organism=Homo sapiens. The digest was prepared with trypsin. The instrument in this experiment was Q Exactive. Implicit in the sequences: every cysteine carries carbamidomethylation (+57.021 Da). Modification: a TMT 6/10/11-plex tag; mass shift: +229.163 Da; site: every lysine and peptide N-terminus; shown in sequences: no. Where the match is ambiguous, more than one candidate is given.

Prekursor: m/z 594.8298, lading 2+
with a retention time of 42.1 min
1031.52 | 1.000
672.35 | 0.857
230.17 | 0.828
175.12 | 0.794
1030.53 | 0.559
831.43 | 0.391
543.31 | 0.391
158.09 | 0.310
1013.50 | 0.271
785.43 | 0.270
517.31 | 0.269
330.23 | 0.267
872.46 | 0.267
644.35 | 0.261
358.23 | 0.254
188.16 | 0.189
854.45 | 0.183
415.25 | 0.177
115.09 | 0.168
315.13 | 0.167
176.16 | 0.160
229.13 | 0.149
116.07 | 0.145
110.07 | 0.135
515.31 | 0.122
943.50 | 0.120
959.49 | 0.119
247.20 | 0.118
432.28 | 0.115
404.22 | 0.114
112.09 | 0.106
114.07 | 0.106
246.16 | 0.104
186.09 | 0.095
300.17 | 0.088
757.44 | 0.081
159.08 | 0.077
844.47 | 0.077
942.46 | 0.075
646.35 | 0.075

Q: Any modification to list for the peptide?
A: No, there is none to report.

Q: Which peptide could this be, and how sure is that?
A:
1. QGQELSAAR (firm)

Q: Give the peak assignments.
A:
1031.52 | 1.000 [unknown]
672.35 | 0.857 [b4]
230.17 | 0.828 [cleaved tag]
175.12 | 0.794 [y1]
1030.53 | 0.559 [unknown]
831.43 | 0.391 [y8]
543.31 | 0.391 [b3]
158.09 | 0.310 [y1-NH3]
1013.50 | 0.271 [unknown]
785.43 | 0.270 [b5]
517.31 | 0.269 [y5]
330.23 | 0.267 [a1]
872.46 | 0.267 [b6]
644.35 | 0.261 [a4]
358.23 | 0.254 [b1]
188.16 | 0.189 [unknown]
854.45 | 0.183 [b6-H2O]
415.25 | 0.177 [b2]
115.09 | 0.168 [unknown]
315.13 | 0.167 [int. GQE]
176.16 | 0.160 [unknown]
229.13 | 0.149 [y2-NH3]
116.07 | 0.145 [unknown]
110.07 | 0.135 [unknown]
515.31 | 0.122 [a3]
943.50 | 0.120 [b7]
959.49 | 0.119 [unknown]
247.20 | 0.118 [unknown]
432.28 | 0.115 [unknown]
404.22 | 0.114 [y4]
112.09 | 0.106 [Imm-R-NH3]
114.07 | 0.106 [unknown]
246.16 | 0.104 [y2]
186.09 | 0.095 [int. GQ]
300.17 | 0.088 [y3-NH3]
757.44 | 0.081 [a5]
159.08 | 0.077 [int. SA]
844.47 | 0.077 [a6]
942.46 | 0.075 [unknown]
646.35 | 0.075 [y6]

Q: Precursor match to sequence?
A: The computed m/z is 594.8303; the error is therefore -0.9 ppm.

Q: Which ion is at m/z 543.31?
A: m/z 543.31 is assigned as b3, that is, the first 3 residues (QGQ), charge 1+.

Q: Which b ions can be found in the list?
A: b1, b2, b3, b4, b5, b6 and b7.

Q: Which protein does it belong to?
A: UBX domain-containing protein 1 (UBXN1, Q04323), residues 127 to 135.